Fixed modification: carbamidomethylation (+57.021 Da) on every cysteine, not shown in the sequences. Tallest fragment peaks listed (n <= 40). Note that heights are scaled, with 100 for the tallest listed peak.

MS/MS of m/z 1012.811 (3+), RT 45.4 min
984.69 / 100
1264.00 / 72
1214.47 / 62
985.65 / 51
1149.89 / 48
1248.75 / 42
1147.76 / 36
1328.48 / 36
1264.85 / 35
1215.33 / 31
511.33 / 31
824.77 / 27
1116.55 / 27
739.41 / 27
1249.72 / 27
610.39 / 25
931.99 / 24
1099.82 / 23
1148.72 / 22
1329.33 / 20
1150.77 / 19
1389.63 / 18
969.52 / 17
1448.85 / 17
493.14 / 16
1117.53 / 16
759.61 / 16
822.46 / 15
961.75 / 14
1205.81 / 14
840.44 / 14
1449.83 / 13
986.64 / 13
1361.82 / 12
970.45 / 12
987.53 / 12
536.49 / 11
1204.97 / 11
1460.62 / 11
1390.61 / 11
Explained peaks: y7 at 759.61 | y9 +PQ at 984.69 | y10 +Y at 1147.76 | y11 +T at 1248.75 | y12 +L at 1361.82 | y13 +S at 1448.85 | y16^2+ +AGA at 824.77 | y22^2+ at 1149.89 | y23^2+ +E at 1214.47 | y24^2+ +V at 1264.00 | y25^2+ +E at 1328.48 | b4 at 511.33 | b5 +V at 610.39 | b6 +E at 739.41 | b7 +T at 840.44 | b9 +FE at 1116.55 | b12 +SAD at 1389.63 | b13 +A at 1460.62 | b7-H2O at 822.46 | b8-H2O at 969.52 | y9^2+ or b4-H2O at 493.14 | b8-H2O iso1 at 970.45 | y9 iso1 at 985.65 | b9 iso1 at 1117.53 | y10 iso1 at 1148.72 | y11 iso1 at 1249.72 | b12 iso1 at 1390.61 | y13 iso1 at 1449.83
ID: [Acetyl]-SDHEVETFESADAGASLTYPQQAGTVRK
Assignment confidence: 99%
Alternative assignments: none in contention
Mods: acetylation on the N-terminus; Chemical formula: C129H198N36O49; Calculated monoisotopic mass: 3035.4108 Da; Explained intensity: 78%; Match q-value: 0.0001; Protein match: Eukaryotic translation initiation factor 5A (CHLRE_02g097400v5, A8I297); Protein positions: 2-29; Precursor neutral mass: 3035.411 Da; Stretches of unproven order: S1-H3, F8-E9, S10-D12, G14-A15, P20-Q21, Q22-K28

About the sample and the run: The sample was taken from Chlamydomonas reinhardtii. The sample: run type: fraction series; material: whole cells; fraction: 50. Digested with trypsin. Ion dissociation was performed by CID. Low-resolution MS/MS; allow 0.5 m/z on fragment masses.